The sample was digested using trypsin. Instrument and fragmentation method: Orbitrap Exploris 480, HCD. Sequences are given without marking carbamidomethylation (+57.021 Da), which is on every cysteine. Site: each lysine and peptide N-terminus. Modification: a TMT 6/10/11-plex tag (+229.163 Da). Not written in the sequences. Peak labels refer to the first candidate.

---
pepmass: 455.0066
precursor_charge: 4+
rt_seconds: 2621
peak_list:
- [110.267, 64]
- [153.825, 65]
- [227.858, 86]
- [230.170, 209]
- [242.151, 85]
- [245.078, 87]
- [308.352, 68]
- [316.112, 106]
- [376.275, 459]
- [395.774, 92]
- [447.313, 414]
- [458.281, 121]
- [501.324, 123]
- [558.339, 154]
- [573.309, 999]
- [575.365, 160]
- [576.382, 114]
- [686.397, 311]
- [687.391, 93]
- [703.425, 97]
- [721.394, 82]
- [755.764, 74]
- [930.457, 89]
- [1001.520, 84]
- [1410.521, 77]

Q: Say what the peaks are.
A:
  230.170 intact tag
  242.151 internal LQ
  245.078 internal ED
  316.112 internal EDA
  376.275 y1
  447.313 y2
  458.281 b2
  558.339 y3-NH3
  573.309 b3
  575.365 y3
  686.397 b4
  703.425 y4
  930.457 b6

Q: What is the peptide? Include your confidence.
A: LN[Deamidated]DLEDALQQAK
How sure: secure

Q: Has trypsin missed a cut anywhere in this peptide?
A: No site was missed.